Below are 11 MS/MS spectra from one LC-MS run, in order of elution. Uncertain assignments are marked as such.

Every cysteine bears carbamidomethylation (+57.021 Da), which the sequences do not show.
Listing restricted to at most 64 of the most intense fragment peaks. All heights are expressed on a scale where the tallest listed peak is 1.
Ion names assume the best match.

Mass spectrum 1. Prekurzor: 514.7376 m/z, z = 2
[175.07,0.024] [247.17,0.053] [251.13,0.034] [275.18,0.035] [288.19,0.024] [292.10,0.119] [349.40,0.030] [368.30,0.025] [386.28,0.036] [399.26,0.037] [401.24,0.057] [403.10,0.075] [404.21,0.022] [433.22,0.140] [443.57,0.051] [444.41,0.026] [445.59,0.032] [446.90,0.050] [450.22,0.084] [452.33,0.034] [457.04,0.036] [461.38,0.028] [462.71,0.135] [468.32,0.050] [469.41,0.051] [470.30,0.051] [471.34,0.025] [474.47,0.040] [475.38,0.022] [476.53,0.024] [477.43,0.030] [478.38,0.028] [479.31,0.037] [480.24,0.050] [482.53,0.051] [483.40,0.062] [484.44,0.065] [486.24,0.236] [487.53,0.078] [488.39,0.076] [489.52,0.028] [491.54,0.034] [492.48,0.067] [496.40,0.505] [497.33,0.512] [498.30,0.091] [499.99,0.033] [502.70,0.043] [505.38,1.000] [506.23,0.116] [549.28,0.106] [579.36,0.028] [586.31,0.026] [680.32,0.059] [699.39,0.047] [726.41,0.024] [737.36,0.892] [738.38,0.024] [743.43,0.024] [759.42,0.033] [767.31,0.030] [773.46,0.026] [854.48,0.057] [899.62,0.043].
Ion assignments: {"y1 +R": 175.07, "y3 +CD": 450.22, "y4 +V": 549.28, "y5 +M": 680.32, "y6 +G": 737.36, "b2 +YK": 292.10, "b4 +GM": 480.24, "b5 +V": 579.36, "b7 +CD": 854.48, "y3-NH3 or y7²⁺": 433.22, "precursor-H2O²⁺": 505.38, "y6 iso1": 738.38}
Rank 1: YKGMVCDR [0.98]
Calculated mass: 1027.4579 Da; Precursor error: +2.6 ppm; Intensity explained: 43%; Observed mass: 1027.461 Da

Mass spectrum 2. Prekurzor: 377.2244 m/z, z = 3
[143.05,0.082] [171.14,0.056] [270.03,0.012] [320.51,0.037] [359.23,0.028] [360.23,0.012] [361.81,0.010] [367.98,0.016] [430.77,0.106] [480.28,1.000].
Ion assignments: {"y7²⁺": 430.77, "y8²⁺ +V": 480.28, "y8³⁺": 320.51, "b2 +GI": 171.14, "a2": 143.05}
Rank 1: GIVDLDTLKR [0.60]
Observed mass: 1128.651 Da

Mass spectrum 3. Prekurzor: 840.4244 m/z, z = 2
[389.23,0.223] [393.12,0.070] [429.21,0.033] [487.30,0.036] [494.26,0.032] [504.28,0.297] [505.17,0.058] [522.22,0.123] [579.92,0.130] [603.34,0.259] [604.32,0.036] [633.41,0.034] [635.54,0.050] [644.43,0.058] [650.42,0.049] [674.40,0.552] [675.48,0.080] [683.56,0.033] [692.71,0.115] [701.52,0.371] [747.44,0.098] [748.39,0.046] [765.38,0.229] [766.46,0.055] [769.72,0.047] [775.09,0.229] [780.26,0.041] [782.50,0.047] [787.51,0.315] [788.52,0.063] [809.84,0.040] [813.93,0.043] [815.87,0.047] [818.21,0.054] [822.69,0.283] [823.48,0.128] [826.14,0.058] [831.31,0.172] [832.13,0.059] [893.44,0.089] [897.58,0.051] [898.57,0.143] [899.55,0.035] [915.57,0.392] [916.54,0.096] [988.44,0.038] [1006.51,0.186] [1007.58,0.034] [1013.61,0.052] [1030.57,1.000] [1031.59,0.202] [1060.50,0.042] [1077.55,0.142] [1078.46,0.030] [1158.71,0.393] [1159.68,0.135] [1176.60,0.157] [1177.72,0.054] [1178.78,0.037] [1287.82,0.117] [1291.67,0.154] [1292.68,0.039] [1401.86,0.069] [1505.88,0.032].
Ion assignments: {"y3 +TLR": 389.23, "y5 +VD": 603.34, "y6 +A": 674.40, "y7 +L": 787.51, "y8 +Q": 915.57, "y9 +D": 1030.57, "y10 +K": 1158.71, "y11 +E": 1287.82, "y11²⁺": 644.43, "y12 +N": 1401.86, "y12²⁺": 701.52, "y13²⁺ +F": 775.09, "b3 +MFN": 393.12, "b4 +E": 522.22, "b5 +K": 650.42, "b6 +D": 765.38, "b7 +Q": 893.44, "b8 +L": 1006.51, "b9 +A": 1077.55, "b10 +V": 1176.60, "b11 +D": 1291.67, "b13 +TL": 1505.88, "y4-NH3": 487.30, "y8-H2O": 897.58, "y8-NH3": 898.57, "y9-NH3": 1013.61, "b5-NH3": 633.41, "b6-H2O": 747.44, "b8-H2O": 988.44, "b9-NH3": 1060.50, "a4": 494.26, "y4 or b4-H2O": 504.28, "y10²⁺ or b10-H2O²⁺": 579.92, "precursor-H2O²⁺": 831.31, "y5 iso1": 604.32, "y6 iso1": 675.48, "b6 iso1": 766.46, "y7 iso1": 788.52, "y8-NH3 iso1": 899.55, "y8 iso1": 916.54, "b8 iso1": 1007.58, "y9 iso1": 1031.59, "b9 iso1": 1078.46, "y10 iso1": 1159.68, "b10 iso1": 1177.72, "b11 iso1": 1292.68}
Rank 1: MFNEKDQLAVDTLR [0.99]
Calculated mass: 1678.8349 Da; Precursor error: -0.4 ppm; Intensity explained: 86%; Taxon: Staphylococcus aureus; Observed mass: 1678.834 Da

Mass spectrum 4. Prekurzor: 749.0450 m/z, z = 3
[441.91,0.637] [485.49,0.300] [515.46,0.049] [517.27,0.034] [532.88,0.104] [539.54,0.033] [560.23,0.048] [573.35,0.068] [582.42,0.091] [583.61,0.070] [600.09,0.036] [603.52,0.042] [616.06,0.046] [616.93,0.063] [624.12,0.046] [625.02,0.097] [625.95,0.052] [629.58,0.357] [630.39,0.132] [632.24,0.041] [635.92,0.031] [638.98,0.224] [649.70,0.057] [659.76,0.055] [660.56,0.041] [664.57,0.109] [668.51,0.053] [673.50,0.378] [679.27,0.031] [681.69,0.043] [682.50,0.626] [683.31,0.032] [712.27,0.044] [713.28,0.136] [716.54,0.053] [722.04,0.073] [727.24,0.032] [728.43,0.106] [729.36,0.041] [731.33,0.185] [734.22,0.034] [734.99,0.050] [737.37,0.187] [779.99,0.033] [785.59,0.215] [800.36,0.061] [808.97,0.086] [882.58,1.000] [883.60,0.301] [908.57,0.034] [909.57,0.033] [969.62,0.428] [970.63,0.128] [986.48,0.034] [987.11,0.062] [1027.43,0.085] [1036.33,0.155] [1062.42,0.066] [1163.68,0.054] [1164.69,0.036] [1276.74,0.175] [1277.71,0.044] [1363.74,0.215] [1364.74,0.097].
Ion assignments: {"y4": 515.46, "y5 +N": 629.58, "y6 +V": 728.43, "y7 +G": 785.59, "y8 +P": 882.58, "y8²⁺": 441.91, "y9 +S": 969.62, "y9²⁺": 485.49, "b4": 517.27, "b9": 1062.42, "b10 +T": 1163.68, "b10²⁺": 582.42, "b11 +L": 1276.74, "b11²⁺": 638.98, "b12 +S": 1363.74, "b12²⁺": 682.50, "b13²⁺ +P": 731.33, "b15²⁺ +GV": 808.97, "b19²⁺": 1036.33, "y10-H2O²⁺": 532.88, "b12-H2O²⁺": 673.50, "b19-H2O²⁺ or b19-NH3²⁺": 1027.43, "y5 iso1": 630.39, "y6 iso1": 729.36, "y8 iso1": 883.60, "y9 iso1": 970.63, "b10 iso1": 1164.69, "b11 iso1": 1277.71, "b12 iso1": 1364.74}
Rank 1: VFNREEGDDTLSPGVNQLVR [0.99]
Calculated mass: 2244.1135 Da; Precursor error: -0.1 ppm; Intensity explained: 76%; Taxon: Staphylococcus aureus; Observed mass: 2244.113 Da

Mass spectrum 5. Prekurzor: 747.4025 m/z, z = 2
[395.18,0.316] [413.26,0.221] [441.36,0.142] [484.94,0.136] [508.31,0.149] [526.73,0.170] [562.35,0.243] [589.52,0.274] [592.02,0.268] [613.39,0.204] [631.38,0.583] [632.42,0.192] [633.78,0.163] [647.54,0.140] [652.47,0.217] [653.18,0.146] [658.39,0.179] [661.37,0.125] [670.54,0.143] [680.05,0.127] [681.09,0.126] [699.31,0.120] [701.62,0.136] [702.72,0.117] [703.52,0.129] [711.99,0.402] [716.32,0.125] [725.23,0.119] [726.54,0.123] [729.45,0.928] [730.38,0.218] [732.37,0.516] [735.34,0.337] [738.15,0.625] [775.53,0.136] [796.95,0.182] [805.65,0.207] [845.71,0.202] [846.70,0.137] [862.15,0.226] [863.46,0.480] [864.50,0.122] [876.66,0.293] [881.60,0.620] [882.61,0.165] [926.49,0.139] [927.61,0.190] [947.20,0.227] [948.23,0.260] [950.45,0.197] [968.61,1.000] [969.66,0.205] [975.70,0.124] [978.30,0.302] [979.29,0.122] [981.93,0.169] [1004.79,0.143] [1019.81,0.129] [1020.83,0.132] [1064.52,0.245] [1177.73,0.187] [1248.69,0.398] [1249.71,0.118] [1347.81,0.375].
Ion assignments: {"y6": 631.38, "y8 +HL": 881.60, "y8²⁺": 441.36, "y9 +S": 968.61, "y9²⁺": 484.94, "y11²⁺ +TL": 592.02, "b4": 413.26, "b8": 863.46, "b9 +S": 950.45, "b10 +N": 1064.52, "b11 +L": 1177.73, "b11²⁺": 589.52, "b12 +A": 1248.69, "b13 +V": 1347.81, "y7-H2O": 726.54, "b4-H2O": 395.18, "b5-H2O": 508.31, "b7-H2O": 732.37, "b6 or y6-H2O": 613.39, "precursor-H2O²⁺": 738.15, "y6 iso1": 632.42, "y8 iso1": 882.61, "y9 iso1": 969.66, "b12 iso1": 1249.71}
Rank 1: (-17.03)-QAETLSHLSNLAVK [0.99]
Calculated mass: 1492.7886 Da; Precursor error: +1.3 ppm; Intensity explained: 50%; Taxon: Staphylococcus aureus; Observed mass: 1492.790 Da

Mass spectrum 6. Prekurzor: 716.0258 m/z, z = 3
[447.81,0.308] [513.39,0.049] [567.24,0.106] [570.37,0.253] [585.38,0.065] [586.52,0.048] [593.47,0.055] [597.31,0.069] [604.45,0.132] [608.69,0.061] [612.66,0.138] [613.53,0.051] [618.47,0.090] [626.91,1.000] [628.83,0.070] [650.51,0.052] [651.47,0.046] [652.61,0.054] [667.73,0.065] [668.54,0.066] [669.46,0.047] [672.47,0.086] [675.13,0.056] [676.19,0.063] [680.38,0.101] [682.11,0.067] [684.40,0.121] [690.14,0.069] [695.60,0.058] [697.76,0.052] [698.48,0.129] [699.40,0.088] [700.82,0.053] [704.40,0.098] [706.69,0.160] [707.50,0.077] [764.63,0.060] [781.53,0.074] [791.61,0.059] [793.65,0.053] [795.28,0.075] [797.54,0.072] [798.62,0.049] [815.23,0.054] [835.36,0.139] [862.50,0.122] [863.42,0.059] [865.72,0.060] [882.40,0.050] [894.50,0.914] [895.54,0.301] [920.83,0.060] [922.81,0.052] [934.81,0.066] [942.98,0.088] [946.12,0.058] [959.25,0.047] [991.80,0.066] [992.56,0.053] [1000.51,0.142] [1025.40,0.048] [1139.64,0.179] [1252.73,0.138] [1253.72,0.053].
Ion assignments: {"y6": 684.40, "y8 +PI": 894.50, "y8²⁺": 447.81, "b8": 862.50, "b9²⁺ +Y": 513.39, "b10 +N": 1139.64, "b10²⁺": 570.37, "b11 +I": 1252.73, "b11²⁺": 626.91, "b18²⁺": 1000.51, "b8 iso1": 863.42, "y8 iso1": 895.54, "b11 iso1": 1253.72}
Rank 1: RGLDEAGYYNIPIMSYGVK [0.99]
Calculated mass: 2145.0565 Da; Precursor error: -0.4 ppm; Intensity explained: 50%; Observed mass: 2145.056 Da

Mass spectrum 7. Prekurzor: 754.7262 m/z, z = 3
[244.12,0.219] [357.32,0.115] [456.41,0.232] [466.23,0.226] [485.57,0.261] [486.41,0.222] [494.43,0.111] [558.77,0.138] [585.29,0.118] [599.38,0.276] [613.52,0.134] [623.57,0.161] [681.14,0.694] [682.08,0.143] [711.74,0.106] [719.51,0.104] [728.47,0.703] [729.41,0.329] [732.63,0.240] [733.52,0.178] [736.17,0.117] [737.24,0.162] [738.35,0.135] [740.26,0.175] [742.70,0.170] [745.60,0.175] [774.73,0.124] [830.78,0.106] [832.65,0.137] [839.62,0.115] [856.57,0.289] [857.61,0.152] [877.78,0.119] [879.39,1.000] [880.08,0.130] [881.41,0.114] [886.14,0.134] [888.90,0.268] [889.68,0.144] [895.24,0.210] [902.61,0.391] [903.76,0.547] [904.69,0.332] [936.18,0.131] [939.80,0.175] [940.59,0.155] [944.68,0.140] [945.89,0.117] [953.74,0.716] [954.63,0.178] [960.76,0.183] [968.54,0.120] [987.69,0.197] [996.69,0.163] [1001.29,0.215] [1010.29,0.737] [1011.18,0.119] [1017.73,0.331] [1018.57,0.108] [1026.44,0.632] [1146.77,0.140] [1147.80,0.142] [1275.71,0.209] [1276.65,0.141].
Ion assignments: {"y2 +PK": 244.12, "y4 +VL": 456.41, "y5 +E": 585.29, "y6 +F": 732.63, "y8 +GL": 902.61, "y9 +D": 1017.73, "y10 +E": 1146.77, "y11 +E": 1275.71, "y14²⁺ +EKM": 832.65, "y15²⁺ +I": 888.90, "b5": 599.38, "b6 +E": 728.47, "b7 +K": 856.57, "b8 +M": 987.69, "b8²⁺": 494.43, "b9²⁺ +E": 558.77, "b10²⁺ +E": 623.57, "b11²⁺ +D": 681.14, "b15²⁺": 903.76, "b17²⁺ +VL": 1010.29, "b15-H2O²⁺": 895.24, "b17-H2O²⁺": 1001.29, "y3 or b3": 357.32, "b14²⁺ or b7-NH3": 839.62, "b16-H2O²⁺ or y16-H2O²⁺": 944.68, "y16²⁺ or b16²⁺": 953.74, "b6 iso1": 729.41, "b7 iso1": 857.61, "y9 iso1": 1018.57, "y11 iso1": 1276.65}
Rank 1: RISEIEKMEEDGLFEVLPK [0.99]
Calculated mass: 2261.1613 Da; Precursor error: -2.0 ppm; Intensity explained: 56%; Taxon: Staphylococcus aureus; Observed mass: 2261.157 Da

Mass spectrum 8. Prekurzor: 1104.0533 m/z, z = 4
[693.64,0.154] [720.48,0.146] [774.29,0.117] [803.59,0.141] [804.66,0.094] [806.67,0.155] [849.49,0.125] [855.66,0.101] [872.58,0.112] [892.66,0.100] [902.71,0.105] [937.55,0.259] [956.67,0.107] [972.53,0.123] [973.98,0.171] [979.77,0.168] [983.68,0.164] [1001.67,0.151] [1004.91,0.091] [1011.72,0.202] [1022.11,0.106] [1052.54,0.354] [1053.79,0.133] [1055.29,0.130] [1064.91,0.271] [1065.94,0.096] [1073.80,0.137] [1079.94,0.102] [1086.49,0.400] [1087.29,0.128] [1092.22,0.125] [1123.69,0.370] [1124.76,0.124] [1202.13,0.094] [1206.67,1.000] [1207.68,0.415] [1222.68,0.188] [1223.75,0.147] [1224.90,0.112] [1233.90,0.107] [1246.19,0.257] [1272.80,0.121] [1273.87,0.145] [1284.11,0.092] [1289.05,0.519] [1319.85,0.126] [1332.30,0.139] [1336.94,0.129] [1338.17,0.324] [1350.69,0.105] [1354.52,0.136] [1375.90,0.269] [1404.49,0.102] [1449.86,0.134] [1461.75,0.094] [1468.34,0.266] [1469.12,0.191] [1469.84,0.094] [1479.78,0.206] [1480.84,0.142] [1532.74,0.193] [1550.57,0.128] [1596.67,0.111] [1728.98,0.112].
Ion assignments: {"y7": 937.55, "y8 +D": 1052.54, "y9 +A": 1123.69, "y10 +V": 1222.68, "y11 +Q": 1350.69, "b7": 855.66, "b8 +K": 983.68, "b18²⁺": 1073.80, "b23²⁺": 1354.52, "b25²⁺ +DI": 1468.34, "b27²⁺ +QQ": 1596.67, "y12-NH3": 1461.75, "b18-H2O²⁺ or b27³⁺": 1064.91, "b22²⁺ or b33³⁺": 1289.05, "y9 iso1": 1124.76, "y10 iso1": 1223.75}
Rank 1: KLQLENEKLPQLQQQAQQSTNQMDIQQVADMQQFIDR [0.90]
Calculated mass: 4412.1853 Da; Precursor error: -0.3 ppm; Intensity explained: 29%; Taxon: Staphylococcus aureus; Observed mass: 4412.184 Da

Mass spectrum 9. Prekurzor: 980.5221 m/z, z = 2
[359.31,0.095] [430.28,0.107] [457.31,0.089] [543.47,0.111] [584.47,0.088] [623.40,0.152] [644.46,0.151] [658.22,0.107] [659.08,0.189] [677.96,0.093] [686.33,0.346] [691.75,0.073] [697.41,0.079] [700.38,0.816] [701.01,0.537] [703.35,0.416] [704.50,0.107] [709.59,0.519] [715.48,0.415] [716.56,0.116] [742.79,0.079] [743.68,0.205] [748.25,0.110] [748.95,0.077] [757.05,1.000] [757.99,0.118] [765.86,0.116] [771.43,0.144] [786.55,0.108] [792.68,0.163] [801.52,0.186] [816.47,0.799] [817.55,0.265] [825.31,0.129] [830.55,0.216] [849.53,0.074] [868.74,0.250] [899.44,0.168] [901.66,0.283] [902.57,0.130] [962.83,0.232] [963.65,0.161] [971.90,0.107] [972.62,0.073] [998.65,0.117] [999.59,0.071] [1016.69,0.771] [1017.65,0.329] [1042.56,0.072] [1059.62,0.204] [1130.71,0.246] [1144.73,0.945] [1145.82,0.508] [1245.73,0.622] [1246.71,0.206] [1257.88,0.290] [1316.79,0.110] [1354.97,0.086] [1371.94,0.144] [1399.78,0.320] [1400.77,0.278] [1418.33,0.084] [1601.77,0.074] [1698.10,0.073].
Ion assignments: {"y3 +LVK": 359.31, "y4 +A": 430.28, "y5 +L": 543.47, "y6 +T": 644.46, "y7 +A": 715.48, "y8 +D": 830.55, "y9 +A": 901.66, "y10 +D": 1016.69, "y11 +K": 1144.73, "y12 +I": 1257.88, "y13 +N": 1371.94, "y14²⁺ +N": 743.68, "y15²⁺ +Y": 825.31, "y16²⁺ +S": 868.74, "b6": 703.35, "b7 +I": 816.47, "b9 +KD": 1059.62, "b10 +A": 1130.71, "b11 +D": 1245.73, "b11²⁺": 623.40, "b12 +A": 1316.79, "b12²⁺": 659.08, "b13²⁺ +T": 709.59, "b15 +LA": 1601.77, "b15²⁺": 801.52, "y10-H2O": 998.65, "b4-H2O": 457.31, "b9-NH3": 1042.56, "b13-H2O": 1399.78, "b16-NH3": 1698.10, "b6-NH3 or y13²⁺": 686.33, "precursor-H2O²⁺": 971.90, "b6 iso1": 704.50, "y7 iso1": 716.56, "b7 iso1": 817.55, "y9 iso1": 902.57, "y10 iso1": 1017.65, "y11 iso1": 1145.82, "b11 iso1": 1246.71}
Rank 1: (-17.03)-QLSYNNIKDADATLALVK [0.99]
Calculated mass: 1959.0313 Da; Precursor error: -0.8 ppm; Intensity explained: 68%; Taxon: Staphylococcus aureus; Observed mass: 1959.030 Da

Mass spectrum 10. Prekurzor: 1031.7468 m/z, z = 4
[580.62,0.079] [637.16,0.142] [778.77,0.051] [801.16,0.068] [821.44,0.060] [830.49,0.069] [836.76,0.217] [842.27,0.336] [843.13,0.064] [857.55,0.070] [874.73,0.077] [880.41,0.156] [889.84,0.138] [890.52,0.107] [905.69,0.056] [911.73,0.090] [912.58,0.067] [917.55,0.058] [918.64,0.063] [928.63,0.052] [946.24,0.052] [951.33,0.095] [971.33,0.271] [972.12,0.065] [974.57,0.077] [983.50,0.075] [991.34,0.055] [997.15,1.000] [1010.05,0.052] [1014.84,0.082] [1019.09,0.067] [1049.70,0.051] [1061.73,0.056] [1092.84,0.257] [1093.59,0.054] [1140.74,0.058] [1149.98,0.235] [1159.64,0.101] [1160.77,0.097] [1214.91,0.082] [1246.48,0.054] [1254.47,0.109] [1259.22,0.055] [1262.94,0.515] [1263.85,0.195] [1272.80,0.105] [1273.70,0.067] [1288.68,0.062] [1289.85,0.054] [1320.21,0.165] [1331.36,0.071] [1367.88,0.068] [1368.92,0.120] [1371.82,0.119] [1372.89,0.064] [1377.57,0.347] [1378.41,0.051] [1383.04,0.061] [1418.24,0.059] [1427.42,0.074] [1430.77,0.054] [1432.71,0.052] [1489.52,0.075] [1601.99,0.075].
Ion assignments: {"y7": 821.44, "y16²⁺": 889.84, "y20²⁺": 1149.98, "y22²⁺ +PE": 1262.94, "y22³⁺": 842.27, "y23³⁺ +N": 880.41, "y24²⁺ +D": 1377.57, "b10": 1159.64, "b11 +L": 1272.80, "b11²⁺": 637.16, "b12 +V": 1371.82, "b14²⁺ +DN": 801.16, "b17²⁺ or y17²⁺": 971.33, "y19²⁺ or b19²⁺": 1092.84, "b11 iso1": 1273.70, "b12 iso1": 1372.89}
Rank 1: ALFDQDDRVVLVDNPENNEYPMAINSTNKDEVFVGR [0.90]
Calculated mass: 4122.9593 Da; Precursor error: -0.3 ppm; Intensity explained: 39%; Taxon: Staphylococcus aureus; Observed mass: 4122.958 Da

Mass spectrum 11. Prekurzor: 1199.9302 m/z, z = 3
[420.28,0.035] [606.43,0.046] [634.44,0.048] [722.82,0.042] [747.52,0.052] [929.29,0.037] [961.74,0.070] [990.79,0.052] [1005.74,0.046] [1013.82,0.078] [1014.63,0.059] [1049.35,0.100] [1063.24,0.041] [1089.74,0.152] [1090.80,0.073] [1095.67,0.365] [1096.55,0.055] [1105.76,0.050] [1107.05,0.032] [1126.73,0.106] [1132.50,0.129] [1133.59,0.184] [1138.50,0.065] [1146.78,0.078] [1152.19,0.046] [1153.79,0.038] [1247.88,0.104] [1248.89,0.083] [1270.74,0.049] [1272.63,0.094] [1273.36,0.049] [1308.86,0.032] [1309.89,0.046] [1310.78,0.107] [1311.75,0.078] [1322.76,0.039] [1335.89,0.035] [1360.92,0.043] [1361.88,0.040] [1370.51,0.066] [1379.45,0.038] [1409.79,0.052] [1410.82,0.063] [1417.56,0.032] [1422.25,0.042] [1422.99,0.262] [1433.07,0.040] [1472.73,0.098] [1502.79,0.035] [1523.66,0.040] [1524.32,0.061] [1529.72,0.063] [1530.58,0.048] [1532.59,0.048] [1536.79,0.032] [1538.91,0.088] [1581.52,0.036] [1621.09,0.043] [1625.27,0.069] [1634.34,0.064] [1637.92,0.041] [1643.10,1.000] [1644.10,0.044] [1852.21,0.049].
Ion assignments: {"y4": 420.28, "y6 +VD": 634.44, "y7 +I": 747.52, "y9 +TI": 961.74, "y10 +Q": 1089.74, "y11 +G": 1146.78, "y12 +T": 1247.88, "y19²⁺": 1013.82, "y20²⁺ +A": 1049.35, "y21²⁺ +L": 1105.76, "y24²⁺ +VSF": 1272.63, "y29²⁺": 1529.72, "y31³⁺ +PE": 1095.67, "b29²⁺": 1532.59, "y15-H2O": 1621.09, "a11": 1126.73, "y10 iso1": 1090.80, "y12 iso1": 1248.89}
Rank 1: VSQPEDVSNVVSFLAGKDSDYITGQTIIVDGGMR [0.90]
Calculated mass: 3596.7668 Da; Precursor error: +0.5 ppm; Intensity explained: 31%; Taxon: Staphylococcus aureus; Observed mass: 3596.769 Da

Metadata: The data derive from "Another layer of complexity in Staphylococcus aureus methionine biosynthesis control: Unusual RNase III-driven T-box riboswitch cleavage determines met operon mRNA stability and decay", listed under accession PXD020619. Source species: Staphylococcus aureus subsp. aureus str. Newman. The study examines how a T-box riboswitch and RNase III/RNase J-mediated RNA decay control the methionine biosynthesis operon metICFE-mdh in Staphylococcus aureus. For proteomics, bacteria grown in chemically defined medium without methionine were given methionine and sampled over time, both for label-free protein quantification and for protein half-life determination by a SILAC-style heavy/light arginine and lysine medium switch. The peptides result from digestion with trypsin. These are CID spectra. Low-resolution MS/MS; allow 0.5 m/z on fragment masses.